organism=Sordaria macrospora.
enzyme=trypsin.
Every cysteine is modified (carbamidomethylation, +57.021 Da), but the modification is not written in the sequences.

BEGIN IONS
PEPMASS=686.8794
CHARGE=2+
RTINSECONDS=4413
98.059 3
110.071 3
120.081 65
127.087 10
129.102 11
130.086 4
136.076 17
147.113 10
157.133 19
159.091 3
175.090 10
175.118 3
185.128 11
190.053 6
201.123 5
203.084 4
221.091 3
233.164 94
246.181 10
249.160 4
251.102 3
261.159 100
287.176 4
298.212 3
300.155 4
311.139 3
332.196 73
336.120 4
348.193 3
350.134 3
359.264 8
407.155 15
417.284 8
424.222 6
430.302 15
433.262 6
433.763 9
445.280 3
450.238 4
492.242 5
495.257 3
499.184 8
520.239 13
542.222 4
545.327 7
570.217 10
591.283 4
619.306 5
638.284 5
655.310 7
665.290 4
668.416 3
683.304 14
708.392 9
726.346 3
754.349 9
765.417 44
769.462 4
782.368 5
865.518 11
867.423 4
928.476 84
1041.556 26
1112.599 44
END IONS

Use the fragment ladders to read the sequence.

The precursor's neutral mass is 1371.744 Da, given m/z 686.8794 and charge 2+.

Reading the y ions from the C-terminus, with water plus a proton (19.018) as the start:
y1 147.113: +128.095 = K
y2 246.181: +99.068 = V
y3 359.264: +113.083 = L/I
y4 430.302: +71.038 = A
y5 545.327: +115.025 = D
y6 708.392: +163.065 = Y
y7 765.417: +57.025 = G
y8 928.476: +163.059 = Y
y9 1041.556: +113.080 = L/I
y10 1112.599: +71.043 = A
The gap from the last y ion to the whole peptide (MH+) is 260.15, which corresponds to a gap consistent with F + L/I

Starting from a proton (1.007), the b series reads from the N-terminus:
b2 261.159: +260.152 = a gap consistent with F + L/I
b3 332.196: +71.037 = A
b4 445.280: +113.084 = L/I

Putting the steps together: [260.152 Da]ALYGYDALVK. This is not a full sequence. L = Leu or Ile.

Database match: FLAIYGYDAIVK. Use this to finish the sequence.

- FL: calculated 260.152, observed 260.152
Peptide mass: 1371.744 Da (calculated).

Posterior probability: 99%
Fragment matches: {"y1": 147.113, "y2": 246.181, "y3": 359.264, "y4": 430.302, "y5": 545.327, "y6": 708.392, "y7": 765.417, "y8": 928.476, "y9": 1041.556, "y10": 1112.599, "b2": 261.159, "b3": 332.196, "b4": 445.280, "y1-18": 129.102, "y1-17": 130.086, "a2": 233.164, "a4": 417.284, "LA-28 internal": 157.133, "LA internal": 185.128, "YG internal": 221.091, "LAI internal": 298.212, "DAI internal": 300.155, "GYD internal": 336.120, "AIY internal": 348.193, "YDA internal": 350.134, "GYDA internal": 407.155, "YGYD internal": 499.184, "imm(F)": 120.081, "imm(Y)": 136.076}